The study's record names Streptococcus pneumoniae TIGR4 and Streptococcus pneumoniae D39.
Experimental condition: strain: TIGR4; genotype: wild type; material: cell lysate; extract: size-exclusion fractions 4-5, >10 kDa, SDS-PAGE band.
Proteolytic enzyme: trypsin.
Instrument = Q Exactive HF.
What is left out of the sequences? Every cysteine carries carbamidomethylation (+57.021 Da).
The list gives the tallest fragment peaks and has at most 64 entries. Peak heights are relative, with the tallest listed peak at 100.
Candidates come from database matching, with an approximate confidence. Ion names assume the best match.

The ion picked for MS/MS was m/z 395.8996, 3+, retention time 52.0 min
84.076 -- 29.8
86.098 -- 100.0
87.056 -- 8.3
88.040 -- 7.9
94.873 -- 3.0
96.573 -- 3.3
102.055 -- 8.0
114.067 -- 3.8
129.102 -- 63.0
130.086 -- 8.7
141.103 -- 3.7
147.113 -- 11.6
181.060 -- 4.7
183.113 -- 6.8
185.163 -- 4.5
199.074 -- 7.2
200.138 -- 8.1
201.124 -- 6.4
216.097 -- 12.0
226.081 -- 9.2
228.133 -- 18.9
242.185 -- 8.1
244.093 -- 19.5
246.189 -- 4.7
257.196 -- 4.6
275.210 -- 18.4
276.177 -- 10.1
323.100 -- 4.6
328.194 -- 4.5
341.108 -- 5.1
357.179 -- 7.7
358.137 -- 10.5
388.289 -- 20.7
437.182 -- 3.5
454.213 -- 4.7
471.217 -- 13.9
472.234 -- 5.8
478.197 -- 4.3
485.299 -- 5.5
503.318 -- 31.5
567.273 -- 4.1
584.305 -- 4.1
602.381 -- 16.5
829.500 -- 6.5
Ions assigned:
| m/z | ion |
|---|---|
| 147.113 | y1 +K |
| 275.210 | y2 +K |
| 388.289 | y3 +L |
| 503.318 | y4 +D |
| 602.381 | y5 +V |
| 829.500 | y7 +NL |
| 228.133 | b2 +IN |
| 357.179 | b3 +E |
| 471.217 | b4 +N |
| 584.305 | b5 +L |
| 129.102 | y1-H2O |
| 130.086 | y1-NH3 |
| 257.196 | y2-H2O |
| 485.299 | y4-H2O |
| 567.273 | b5-NH3 |
| 200.138 | a2 |
| 216.097 | internal NE-CO |
| 226.081 | internal NE-H2O |
| 242.185 | internal LK |
| 244.093 | internal NE |
| 358.137 | internal NEN |
| 86.098 | imm. L/I |
| 87.056 | imm. N |
| 88.040 | imm. D |
| 102.055 | imm. E |
Potential peptides: {"INENLVDLKK": "99%"}
PTMs: none; Molecular formula: C52H92N14O17; Intensity explained: 78%; Backbone bonds with an ion: 8 of 9; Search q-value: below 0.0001; Neutral mass: 1184.677 Da; Stretches of unproven order: I1-N2